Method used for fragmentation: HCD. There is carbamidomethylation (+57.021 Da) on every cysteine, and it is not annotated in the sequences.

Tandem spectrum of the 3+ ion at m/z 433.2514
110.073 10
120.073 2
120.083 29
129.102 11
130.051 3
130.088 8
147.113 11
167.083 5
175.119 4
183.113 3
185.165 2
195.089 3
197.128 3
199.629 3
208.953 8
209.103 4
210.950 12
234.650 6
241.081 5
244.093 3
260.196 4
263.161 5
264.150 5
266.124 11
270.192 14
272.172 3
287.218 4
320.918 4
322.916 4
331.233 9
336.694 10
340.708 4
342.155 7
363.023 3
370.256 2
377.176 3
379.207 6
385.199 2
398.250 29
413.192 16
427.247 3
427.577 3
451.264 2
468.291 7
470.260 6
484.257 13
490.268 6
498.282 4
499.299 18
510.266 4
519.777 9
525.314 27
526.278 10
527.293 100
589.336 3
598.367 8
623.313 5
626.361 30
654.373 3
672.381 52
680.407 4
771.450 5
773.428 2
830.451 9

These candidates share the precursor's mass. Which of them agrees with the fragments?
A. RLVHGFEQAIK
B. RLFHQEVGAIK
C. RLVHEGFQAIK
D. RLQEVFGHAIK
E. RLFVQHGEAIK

D fits best. Matching the b and y ions to the spectrum gives 6 for A, 6 for B, 6 for C, 20 for D and 6 for E.

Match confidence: very strong, 99%
Fragment annotation: 110.073: imm H; 120.083: imm F; 129.102: y1-H2O+; 130.088: y1-NH3+; 147.113: y1+; 195.089: GH internal; 199.629: b3++; 209.103: HA internal; 234.650: y4++; 260.196: y2+; 263.161: y5++; 264.150: b4++; 266.124: GHA internal; 270.192: b2+; 331.233: y3+; 336.694: y6++; 342.155: FGH internal; 370.256: a3+; 379.207: GHAI internal; 398.250: b3+; 413.192: FGHA internal; 427.247: precursor-H2O+++; 427.577: precursor-NH3+++; 451.264: y4-NH3+; 468.291: y4+; 470.260: LQEV internal; 484.257: b8++; 499.299: a4+; 510.266: b4-NH3+; 519.777: b9++; 525.314: y5+; 527.293: b4+; 598.367: a5+; 626.361: b5+; 672.381: y6+; 771.450: y7+; 773.428: b6+; 830.451: b7+